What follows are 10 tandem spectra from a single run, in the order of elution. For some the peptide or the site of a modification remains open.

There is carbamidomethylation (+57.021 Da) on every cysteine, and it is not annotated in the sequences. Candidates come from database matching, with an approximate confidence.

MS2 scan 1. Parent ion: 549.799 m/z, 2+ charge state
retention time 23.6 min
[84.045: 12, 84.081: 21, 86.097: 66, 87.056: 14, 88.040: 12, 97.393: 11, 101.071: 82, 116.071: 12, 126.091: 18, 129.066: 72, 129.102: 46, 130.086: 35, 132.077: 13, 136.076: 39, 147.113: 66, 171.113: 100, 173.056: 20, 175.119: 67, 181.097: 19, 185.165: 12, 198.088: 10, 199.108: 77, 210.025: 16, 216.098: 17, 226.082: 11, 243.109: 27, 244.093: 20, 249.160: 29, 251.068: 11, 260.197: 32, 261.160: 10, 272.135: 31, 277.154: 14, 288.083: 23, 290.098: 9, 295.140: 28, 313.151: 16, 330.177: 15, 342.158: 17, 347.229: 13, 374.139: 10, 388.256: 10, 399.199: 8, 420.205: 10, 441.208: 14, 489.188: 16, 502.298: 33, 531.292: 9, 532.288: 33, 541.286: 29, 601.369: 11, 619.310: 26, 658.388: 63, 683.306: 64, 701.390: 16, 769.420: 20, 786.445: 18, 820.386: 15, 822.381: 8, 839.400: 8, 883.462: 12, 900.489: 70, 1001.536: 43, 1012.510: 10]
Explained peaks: none made
Putative peptide: unassigned

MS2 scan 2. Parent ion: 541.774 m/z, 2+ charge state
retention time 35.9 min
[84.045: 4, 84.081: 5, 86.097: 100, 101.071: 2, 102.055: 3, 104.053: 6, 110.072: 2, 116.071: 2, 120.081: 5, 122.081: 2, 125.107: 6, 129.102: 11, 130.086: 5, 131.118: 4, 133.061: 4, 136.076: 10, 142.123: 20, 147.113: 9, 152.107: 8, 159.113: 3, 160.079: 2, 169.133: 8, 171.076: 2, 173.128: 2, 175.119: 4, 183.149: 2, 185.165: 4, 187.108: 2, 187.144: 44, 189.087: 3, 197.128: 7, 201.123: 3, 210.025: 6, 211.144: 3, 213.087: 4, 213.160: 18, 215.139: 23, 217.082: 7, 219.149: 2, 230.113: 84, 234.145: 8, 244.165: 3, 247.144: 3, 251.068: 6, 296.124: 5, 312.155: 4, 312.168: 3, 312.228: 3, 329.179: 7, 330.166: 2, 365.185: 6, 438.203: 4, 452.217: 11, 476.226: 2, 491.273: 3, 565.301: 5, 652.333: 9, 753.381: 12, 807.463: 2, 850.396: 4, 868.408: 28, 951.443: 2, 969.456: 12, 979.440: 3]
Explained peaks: none made
Putative peptide: unidentified

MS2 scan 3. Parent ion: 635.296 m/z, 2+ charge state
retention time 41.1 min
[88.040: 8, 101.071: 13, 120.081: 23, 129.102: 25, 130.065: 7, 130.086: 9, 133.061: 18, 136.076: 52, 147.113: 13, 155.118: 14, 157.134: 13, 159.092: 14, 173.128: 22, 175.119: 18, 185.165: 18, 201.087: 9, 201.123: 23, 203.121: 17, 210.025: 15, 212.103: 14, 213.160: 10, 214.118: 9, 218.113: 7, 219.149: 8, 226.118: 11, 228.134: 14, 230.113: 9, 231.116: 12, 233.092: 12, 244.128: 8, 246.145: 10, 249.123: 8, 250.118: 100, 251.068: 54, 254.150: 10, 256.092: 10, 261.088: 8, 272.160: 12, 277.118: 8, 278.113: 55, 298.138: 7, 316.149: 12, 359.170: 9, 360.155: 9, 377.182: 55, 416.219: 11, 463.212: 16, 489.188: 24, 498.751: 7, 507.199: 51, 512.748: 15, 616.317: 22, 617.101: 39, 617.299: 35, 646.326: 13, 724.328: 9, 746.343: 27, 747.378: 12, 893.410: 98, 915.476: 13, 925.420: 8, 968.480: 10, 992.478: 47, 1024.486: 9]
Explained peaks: 175.12 (y1), 617.30 (y6), 746.34 (y7), 893.41 (y8), 992.48 (y9), 278.11 (b2), 377.18 (b3), 261.09 (b2-NH3), 359.17 (b3-H2O), 360.16 (b3-NH3), 250.12 (a2), 201.09 (internal-AE), 249.12 (internal-FE-CO), 277.12 (internal-FE), 120.08 (imm. F), 136.08 (imm. Y)
Putative peptide: NYVFEGNAAER - probable

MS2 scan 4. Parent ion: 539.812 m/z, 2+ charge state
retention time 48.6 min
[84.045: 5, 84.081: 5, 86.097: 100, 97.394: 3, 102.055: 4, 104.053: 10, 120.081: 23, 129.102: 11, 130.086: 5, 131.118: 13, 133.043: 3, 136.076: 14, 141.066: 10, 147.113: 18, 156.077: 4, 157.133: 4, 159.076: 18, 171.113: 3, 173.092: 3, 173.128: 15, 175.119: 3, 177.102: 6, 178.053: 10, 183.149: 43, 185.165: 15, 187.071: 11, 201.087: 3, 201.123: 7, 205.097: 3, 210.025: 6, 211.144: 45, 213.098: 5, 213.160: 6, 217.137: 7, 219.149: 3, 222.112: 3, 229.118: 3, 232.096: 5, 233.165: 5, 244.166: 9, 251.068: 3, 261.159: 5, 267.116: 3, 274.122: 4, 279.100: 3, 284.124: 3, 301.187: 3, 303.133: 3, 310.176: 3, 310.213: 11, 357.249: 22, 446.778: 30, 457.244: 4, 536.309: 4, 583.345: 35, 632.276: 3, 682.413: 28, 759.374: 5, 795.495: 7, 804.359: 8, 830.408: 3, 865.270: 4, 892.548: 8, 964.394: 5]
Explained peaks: none made
Putative peptide: no peptide assigned

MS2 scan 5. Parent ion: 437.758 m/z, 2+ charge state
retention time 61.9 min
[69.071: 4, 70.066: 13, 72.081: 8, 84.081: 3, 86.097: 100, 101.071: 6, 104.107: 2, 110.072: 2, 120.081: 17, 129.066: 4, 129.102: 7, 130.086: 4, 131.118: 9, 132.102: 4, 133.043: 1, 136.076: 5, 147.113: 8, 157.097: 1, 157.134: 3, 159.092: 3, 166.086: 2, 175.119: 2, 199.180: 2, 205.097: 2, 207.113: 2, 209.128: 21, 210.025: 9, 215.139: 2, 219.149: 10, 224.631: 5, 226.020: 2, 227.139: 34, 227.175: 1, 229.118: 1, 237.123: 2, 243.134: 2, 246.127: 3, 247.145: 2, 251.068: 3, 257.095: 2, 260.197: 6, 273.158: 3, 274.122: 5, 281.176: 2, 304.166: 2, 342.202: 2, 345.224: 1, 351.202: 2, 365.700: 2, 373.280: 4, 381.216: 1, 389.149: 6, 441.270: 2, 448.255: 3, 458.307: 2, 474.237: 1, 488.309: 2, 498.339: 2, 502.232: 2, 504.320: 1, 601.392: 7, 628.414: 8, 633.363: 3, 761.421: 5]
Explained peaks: 147.11 (y1), 260.20 (y2), 373.28 (y3), 488.31 (y4), 601.39 (y5), 761.42 (y6), 381.22 (y6 2+), 274.12 (b2), 502.23 (b4), 129.10 (y1-H2O), 130.09 (y1-NH3), 246.13 (a2), 474.24 (a4), 342.20 (internal-LDI), 389.15 (internal-CLD), 84.08 (imm. K-NH3), 86.10 (imm. L/I), 133.04 (imm. C(cam))
Putative peptide: ICLDILK - probable

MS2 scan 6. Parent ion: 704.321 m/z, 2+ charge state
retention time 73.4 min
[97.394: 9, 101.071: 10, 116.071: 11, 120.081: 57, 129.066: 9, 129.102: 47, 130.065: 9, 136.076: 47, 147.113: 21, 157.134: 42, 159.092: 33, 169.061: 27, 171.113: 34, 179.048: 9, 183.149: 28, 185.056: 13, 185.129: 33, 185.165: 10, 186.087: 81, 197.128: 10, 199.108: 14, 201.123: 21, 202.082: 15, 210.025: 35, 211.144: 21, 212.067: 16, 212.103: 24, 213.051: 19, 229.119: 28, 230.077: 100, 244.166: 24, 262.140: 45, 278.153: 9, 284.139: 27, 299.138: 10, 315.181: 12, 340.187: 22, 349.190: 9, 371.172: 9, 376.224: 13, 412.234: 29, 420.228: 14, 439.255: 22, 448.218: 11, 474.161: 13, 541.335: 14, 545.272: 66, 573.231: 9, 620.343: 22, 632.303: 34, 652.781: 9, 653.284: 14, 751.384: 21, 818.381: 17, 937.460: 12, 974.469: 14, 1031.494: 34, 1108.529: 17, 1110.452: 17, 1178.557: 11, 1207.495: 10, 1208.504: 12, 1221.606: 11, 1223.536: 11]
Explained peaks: none made
Putative peptide: unidentified

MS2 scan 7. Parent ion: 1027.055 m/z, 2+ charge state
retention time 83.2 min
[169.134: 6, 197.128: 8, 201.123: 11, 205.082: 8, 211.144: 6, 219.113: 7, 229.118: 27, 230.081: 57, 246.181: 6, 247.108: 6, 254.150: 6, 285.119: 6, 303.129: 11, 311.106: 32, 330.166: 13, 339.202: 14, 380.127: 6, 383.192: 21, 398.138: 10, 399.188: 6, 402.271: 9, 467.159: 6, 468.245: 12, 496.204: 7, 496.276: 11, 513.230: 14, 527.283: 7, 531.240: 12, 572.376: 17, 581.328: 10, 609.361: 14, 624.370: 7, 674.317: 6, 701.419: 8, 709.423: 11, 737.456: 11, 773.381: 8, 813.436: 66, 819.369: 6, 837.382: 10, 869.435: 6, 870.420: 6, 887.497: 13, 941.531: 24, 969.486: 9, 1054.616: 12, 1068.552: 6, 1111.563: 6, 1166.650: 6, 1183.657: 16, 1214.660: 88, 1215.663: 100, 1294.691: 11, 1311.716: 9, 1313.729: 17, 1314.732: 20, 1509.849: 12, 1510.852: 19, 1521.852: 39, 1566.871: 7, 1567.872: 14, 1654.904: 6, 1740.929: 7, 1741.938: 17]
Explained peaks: none made
Putative peptide: no confident match
A peptide near this m/z would explain some peaks: YM[+15.9949]SSGPVVPMVWEGLGVVK [z=2] - 246.18 (y2), 311.11 (b2), 398.14 (b3), 402.27 (y4), 572.38 (y6), 701.42 (y7), 837.38 (b8), 887.50 (y8), 1214.66 (y11), 1313.73 (y12), 1509.85 (y14), 1566.87 (y15), 1740.93 (y17)

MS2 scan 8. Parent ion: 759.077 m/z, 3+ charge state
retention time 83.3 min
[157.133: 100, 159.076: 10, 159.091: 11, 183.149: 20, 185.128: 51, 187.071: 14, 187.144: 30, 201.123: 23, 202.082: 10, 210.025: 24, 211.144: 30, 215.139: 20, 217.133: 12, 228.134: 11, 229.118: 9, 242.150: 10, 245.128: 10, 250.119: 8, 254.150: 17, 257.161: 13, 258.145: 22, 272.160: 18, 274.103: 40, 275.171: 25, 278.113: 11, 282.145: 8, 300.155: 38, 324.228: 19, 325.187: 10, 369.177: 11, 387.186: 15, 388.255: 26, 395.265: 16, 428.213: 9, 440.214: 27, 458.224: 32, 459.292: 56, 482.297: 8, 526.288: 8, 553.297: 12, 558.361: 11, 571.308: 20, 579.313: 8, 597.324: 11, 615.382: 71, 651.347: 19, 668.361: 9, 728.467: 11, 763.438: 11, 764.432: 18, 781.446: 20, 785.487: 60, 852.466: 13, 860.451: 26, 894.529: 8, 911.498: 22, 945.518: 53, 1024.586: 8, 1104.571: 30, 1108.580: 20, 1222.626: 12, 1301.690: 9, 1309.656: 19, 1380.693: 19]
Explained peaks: none made
Putative peptide: no peptide assigned

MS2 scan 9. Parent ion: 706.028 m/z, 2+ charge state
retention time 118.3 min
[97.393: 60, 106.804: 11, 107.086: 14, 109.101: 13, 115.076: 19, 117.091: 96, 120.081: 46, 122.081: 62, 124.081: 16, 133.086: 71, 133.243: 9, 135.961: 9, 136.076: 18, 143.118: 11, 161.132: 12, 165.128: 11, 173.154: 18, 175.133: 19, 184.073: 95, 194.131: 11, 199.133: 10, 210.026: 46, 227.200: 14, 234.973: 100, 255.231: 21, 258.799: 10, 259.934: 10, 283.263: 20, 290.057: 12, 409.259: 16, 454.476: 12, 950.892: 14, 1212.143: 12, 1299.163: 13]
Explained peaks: none made
Putative peptide: no peptide assigned

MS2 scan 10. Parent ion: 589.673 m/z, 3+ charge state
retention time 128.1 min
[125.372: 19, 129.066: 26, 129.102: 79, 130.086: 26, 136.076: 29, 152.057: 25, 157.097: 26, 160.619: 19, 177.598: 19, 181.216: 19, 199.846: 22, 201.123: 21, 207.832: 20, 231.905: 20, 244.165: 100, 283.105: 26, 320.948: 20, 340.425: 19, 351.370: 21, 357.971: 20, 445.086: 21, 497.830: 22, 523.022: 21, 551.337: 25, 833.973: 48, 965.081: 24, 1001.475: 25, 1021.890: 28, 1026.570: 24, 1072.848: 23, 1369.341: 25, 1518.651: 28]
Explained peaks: none made
Putative peptide: no peptide assigned

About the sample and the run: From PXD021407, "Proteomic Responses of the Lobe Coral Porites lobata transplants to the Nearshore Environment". The sample originates from Porites lobata. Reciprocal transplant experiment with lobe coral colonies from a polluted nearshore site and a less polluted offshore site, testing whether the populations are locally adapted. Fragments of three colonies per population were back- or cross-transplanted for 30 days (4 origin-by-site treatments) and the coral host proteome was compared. Sample conditions: material: coral fragment; extract: host S9 post-mitochondrial protein fraction, tryptic digest. Proteins were subjected to digestion with trypsin. The instrument was Q Exactive, and the fragmentation method was HCD.